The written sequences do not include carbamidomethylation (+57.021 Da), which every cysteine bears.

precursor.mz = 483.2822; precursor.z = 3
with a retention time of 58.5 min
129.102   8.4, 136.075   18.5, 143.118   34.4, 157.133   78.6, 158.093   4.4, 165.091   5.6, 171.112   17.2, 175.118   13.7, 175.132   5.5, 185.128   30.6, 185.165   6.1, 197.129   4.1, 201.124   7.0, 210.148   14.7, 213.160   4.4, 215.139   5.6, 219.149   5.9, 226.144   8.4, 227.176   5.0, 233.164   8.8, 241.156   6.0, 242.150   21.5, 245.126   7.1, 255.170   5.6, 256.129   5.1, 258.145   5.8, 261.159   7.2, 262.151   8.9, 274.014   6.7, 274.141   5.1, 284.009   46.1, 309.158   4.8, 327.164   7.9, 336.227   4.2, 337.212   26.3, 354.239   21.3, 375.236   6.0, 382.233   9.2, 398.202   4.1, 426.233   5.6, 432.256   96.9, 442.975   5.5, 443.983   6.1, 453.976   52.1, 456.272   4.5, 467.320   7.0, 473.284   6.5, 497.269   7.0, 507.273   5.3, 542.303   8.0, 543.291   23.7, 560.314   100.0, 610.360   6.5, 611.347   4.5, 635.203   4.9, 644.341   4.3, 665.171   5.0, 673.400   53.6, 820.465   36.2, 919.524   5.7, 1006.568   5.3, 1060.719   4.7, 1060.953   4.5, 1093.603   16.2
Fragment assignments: 262.151 -> y(2), 375.236 -> y(3), 432.256 -> y(4), 560.314 -> y(5), 673.400 -> y(6), 820.465 -> y(7), 1006.568 -> y(9), 1093.603 -> y(10), 185.128 -> b(2), 242.150 -> b(3), 245.126 -> y(2)-NH3, 542.303 -> y(5)-H2O, 543.291 -> y(5)-NH3, 610.360 -> b(7)-H2O, 157.133 -> a(2), 143.118 -> internal LG-CO, 171.112 -> internal LG, 201.124 -> internal IS, 233.164 -> internal FL-CO, 256.129 -> internal SSV-H2O, 258.145 -> internal GIS, 261.159 -> internal FL, 274.141 -> internal SSV
Matches:
#1 ALGISSVFLQGLRS (99%)
Intensity explained: 60% | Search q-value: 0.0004 | Protein: Phakinin (BFSP2, Q13515) | Precursor neutral mass: 1446.825 Da | Peptide ends: one end was not made by the enzyme | Order taken from the database: A1-L2, S6-V7, R13-S14

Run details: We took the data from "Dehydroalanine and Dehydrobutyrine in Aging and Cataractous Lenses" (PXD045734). Source species: Homo sapiens. Sample conditions: material: lens fiber cells; extract: urea-insoluble fraction; lens region: outer nucleus. The proteins underwent trypsin digestion. Acquisition details: instrument Q Exactive, fragmentation HCD.